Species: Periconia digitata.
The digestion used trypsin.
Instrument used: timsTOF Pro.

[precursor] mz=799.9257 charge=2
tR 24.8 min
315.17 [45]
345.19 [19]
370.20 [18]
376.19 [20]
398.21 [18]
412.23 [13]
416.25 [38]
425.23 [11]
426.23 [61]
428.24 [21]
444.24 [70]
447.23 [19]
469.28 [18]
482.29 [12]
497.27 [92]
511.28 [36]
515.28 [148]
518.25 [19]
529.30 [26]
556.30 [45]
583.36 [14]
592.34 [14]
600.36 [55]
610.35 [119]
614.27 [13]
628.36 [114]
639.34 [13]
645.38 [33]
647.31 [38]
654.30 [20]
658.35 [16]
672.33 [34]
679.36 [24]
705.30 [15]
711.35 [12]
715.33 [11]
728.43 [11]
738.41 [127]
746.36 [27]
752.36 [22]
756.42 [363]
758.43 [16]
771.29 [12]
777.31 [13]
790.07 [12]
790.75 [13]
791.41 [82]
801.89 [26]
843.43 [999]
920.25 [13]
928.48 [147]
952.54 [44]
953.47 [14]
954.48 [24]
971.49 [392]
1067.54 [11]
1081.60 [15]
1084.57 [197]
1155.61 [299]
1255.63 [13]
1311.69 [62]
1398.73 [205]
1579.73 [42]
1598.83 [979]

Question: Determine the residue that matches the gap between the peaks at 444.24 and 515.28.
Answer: The difference is 71.04, which corresponds to alanine (A), residue mass 71.04.

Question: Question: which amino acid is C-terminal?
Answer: It is arginine (R).

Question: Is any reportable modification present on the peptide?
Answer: No.

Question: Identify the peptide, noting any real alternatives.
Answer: TVSGVALQPVEAASGGR
How sure: 0.99

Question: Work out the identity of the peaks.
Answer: y4+ at 376.19, y5+ at 447.23, y7+ at 647.31, y9+ at 843.43, y10+ at 971.49, y11+ at 1084.57, y12+ at 1155.61, y14+ at 1311.69, y15+ at 1398.73, b5+ at 444.24, b6+ at 515.28, b7+ at 628.36, b8+ at 756.42, b10+ at 952.54, b11+ at 1081.60, y10-H2O+ at 953.47, y11-NH3+ at 1067.54, b5-H2O+ at 426.23, b6-H2O+ at 497.27, b7-H2O+ at 610.35, b8-H2O+ at 738.41, a5+ at 416.25, a7+ at 600.36, a8+ at 728.43, parent-NH3++ at 791.41